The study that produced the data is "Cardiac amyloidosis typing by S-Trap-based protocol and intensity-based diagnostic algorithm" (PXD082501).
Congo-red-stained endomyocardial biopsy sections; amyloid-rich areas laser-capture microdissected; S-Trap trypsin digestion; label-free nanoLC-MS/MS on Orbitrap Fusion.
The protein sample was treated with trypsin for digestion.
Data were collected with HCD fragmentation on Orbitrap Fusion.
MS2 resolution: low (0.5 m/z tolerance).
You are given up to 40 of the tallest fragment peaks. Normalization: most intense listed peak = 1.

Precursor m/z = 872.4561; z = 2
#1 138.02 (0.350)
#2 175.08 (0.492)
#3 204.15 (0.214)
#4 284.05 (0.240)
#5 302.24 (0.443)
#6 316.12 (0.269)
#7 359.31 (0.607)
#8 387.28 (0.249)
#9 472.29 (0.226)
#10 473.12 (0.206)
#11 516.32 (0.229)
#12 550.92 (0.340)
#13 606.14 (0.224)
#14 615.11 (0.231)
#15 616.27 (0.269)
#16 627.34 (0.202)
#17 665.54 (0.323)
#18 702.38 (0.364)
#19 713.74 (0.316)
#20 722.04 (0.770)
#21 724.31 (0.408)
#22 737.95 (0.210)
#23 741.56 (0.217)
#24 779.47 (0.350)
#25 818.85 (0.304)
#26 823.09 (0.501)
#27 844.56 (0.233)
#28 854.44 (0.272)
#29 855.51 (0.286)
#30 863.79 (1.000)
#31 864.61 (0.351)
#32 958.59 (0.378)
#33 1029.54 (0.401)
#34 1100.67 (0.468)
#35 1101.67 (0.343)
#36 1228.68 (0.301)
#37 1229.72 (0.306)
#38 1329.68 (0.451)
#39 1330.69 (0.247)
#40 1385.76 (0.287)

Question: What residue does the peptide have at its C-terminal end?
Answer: It is arginine (R).

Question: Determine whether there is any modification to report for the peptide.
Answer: Yes, the peptide carries methylation on K10.

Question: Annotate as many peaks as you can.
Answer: 175.08 y1, 284.05 b3-H2O, 302.24 b3, 359.31 y3, 387.28 a4, 516.32 b5, 550.92 y10++, 606.14 y11-H2O++, 615.11 y11++, 616.27 a6, 627.34 b6-NH3, 665.54 y12++, 702.38 y6, 722.04 y13++, 779.47 y14++, 823.09 y15++, 844.56 y7, 863.79 prec-H2O++, 958.59 y8, 1029.54 y9, 1100.67 y10, 1101.67 y10 13C, 1228.68 y11, 1329.68 y12, 1330.69 y12 13C, 1385.76 b13

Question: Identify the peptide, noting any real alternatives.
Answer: VSDLTQAANK(+14.02)NNDALR
Match confidence: good, 90%

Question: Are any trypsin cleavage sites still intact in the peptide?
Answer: None present.

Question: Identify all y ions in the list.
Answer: y1, y3, y6, y7, y8, y9, y10, y11, y12, y13, y14 and y15.

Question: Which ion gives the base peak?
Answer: Assignment for m/z 863.79: prec-H2O++, i.e. the whole peptide after loss of water.

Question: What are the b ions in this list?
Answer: b3, b5 and b13.